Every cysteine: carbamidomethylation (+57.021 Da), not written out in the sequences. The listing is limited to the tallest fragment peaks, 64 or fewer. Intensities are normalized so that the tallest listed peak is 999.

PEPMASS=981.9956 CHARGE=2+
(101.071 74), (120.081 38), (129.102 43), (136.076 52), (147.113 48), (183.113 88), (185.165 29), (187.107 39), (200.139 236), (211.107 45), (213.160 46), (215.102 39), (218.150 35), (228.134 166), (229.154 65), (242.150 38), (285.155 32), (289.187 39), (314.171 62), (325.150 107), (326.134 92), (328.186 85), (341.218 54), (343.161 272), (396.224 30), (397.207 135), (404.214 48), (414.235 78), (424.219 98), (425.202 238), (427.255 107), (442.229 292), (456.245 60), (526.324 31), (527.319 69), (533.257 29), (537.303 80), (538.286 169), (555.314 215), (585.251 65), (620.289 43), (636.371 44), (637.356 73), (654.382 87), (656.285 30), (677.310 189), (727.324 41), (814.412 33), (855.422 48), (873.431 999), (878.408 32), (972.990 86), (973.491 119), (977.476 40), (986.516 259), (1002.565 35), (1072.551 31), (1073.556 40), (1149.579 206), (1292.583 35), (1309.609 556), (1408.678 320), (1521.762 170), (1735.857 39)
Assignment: QVDVLVCYLPVGSEDAAK
Est. probability: 0.99
Modifications: only the fixed ones; Formula: C86H139N21O29S; Calculated monoisotopic mass: 1961.9768 Da; Precursor mass error: -0.1 ppm; Backbone bonds with an ion: 15 of 17; Order not shown by the fragments: Q1-V2, P10-V11
Peak assignments:
(101.071 74) (a1), (120.081 38) (?), (129.102 43) (y1-H2O), (136.076 52) (imm. Y), (147.113 48) (y1), (183.113 88) (?), (185.165 29) (int. VL-CO), (187.107 39) (int. VD-CO), (200.139 236) (a2), (211.107 45) (b2-NH3), (213.160 46) (int. VL), (215.102 39) (int. VD), (218.150 35) (y2), (228.134 166) (b2), (229.154 65) (?), (242.150 38) (?), (285.155 32) (?), (289.187 39) (y3), (314.171 62) (int. VDV), (325.150 107) (b3-H2O), (326.134 92) (b3-NH3), (328.186 85) (int. DVL), (341.218 54) (?), (343.161 272) (b3), (396.224 30) (?), (397.207 135) (?), (404.214 48) (y4), (414.235 78) (a4), (424.219 98) (b4-H2O), (425.202 238) (b4-NH3), (427.255 107) (int. VDVL), (442.229 292) (b4), (456.245 60) (?), (526.324 31) (?), (527.319 69) (a5), (533.257 29) (y5), (537.303 80) (b5-H2O), (538.286 169) (b5-NH3), (555.314 215) (b5), (585.251 65) (int. PVGSED), (620.289 43) (y6), (636.371 44) (b6-H2O), (637.356 73) (b6-NH3), (654.382 87) (b6), (656.285 30) (?), (677.310 189) (y7), (727.324 41) (?), (814.412 33) (b7), (855.422 48) (y9-H2O), (873.431 999) (y9), (878.408 32) (?), (972.990 86) (precursor-H2O(2+)), (973.491 119) (precursor-NH3(2+)), (977.476 40) (b8), (986.516 259) (y10), (1002.565 35) (?), (1072.551 31) (b9-H2O), (1073.556 40) (b9-H2O isotope), (1149.579 206) (y11), (1292.583 35) (y12-NH3), (1309.609 556) (y12), (1408.678 320) (y13), (1521.762 170) (y14), (1735.857 39) (y16)

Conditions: Enzyme: trypsin. Data were collected with HCD fragmentation on Orbitrap Exploris 480.